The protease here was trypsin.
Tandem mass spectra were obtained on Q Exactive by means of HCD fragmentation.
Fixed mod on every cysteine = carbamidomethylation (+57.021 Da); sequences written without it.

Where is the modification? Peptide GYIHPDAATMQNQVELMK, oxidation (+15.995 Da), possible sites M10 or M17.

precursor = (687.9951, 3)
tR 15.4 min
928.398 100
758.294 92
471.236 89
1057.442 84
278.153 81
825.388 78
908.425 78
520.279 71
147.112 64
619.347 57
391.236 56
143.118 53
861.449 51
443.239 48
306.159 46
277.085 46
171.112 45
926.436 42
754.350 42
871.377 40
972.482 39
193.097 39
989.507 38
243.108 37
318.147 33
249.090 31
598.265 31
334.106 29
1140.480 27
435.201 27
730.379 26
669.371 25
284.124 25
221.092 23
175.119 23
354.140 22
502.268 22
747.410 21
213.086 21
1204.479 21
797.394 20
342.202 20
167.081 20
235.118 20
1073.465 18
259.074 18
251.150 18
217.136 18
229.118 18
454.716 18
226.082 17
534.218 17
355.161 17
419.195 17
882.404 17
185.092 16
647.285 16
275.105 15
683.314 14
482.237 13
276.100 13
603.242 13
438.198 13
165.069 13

The site that agrees with y2+ at 278.153, y4+ at 520.279 and y5+ at 619.347 is M10 and not M17. It sits on M10: GYIHPDAATM(ox)QNQVELMK.

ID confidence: 99%
Labelled peaks: y1+ = 147.112 | y2+ = 278.153 | y3+ = 391.236 | y4+ = 520.279 | y5+ = 619.347 | y6+ = 747.410 | y7+ = 861.449 | y8+ = 989.507 | b2+ = 221.092 | b4+ = 471.236 | b6+ = 683.314 | b7+ = 754.350 | b8+ = 825.388 | b9+ = 926.436 | b10+ = 1073.465 | y4-H2O+ = 502.268 | y6-NH3+ = 730.379 | y8-NH3+ = 972.482 | b9-H2O+ = 908.425 | b9-H2O++ = 454.716 | a2+ = 193.097 | a4+ = 443.239 | a8+ = 797.394 | PD-CO internal = 185.092 | PD internal = 213.086 | VE internal = 229.118 | HP internal = 235.118 | QN internal = 243.108 | TM(ox) internal = 249.090 | IH internal = 251.150 | M(ox)Q internal = 276.100 | PDA internal = 284.124 | VEL internal = 342.202 | PDAA internal = 355.161 | PDAATM(ox) internal = 603.242